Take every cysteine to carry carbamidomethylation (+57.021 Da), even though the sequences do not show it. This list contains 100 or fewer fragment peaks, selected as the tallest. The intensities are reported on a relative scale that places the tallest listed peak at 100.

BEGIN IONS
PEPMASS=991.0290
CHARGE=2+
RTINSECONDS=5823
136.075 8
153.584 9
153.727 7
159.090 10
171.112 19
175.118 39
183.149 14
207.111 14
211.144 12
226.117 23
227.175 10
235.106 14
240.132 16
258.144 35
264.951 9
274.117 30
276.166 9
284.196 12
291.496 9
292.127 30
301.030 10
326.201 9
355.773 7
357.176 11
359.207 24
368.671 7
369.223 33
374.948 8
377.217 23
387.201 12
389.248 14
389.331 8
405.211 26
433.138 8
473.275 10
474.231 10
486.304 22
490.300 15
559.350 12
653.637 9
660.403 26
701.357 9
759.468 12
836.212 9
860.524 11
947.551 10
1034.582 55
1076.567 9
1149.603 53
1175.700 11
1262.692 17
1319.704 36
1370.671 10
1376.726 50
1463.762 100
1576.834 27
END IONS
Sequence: IGSFLSGGIDSSTVTGLLTR [0.99]
PTMs: none
Chemical formula: C86H145N23O30
Mass error: -4.7 ppm
Intensity explained: 69%
Protein: asparagine synthase (glutamine-hydrolyzing) (NITMOv2_3390, A0A0K2GGN6)
Position in protein: 250-269
Observed mass: 1980.043 Da
Stretches of unproven order: I1-G2, G16-L17
Assigned peaks:
y15: 1463.762
y10: 1034.582
y11: 1149.603
y14: 1376.726
y1: 175.118
y13: 1319.704
b3: 258.144
int(GSF-H2O): 274.117
int(GSF): 292.127
y16: 1576.834
b4: 405.211
y6: 660.403
a4: 377.217
b2: 171.112
y12: 1262.692
b3-H2O: 240.132
int(SF-CO): 207.111
int(SF): 235.106
y3: 389.248
b4-H2O: 387.201
int(GLL): 284.196
y7: 759.468
y5: 559.350
y8: 860.524
y9: 947.551
int(LL): 227.175
b8-H2O: 701.357
y2: 276.166

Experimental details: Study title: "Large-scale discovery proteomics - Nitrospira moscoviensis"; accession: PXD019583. Organism of origin: Nitrospira moscoviensis. The enzyme used for digestion was trypsin. The data come from Q Exactive.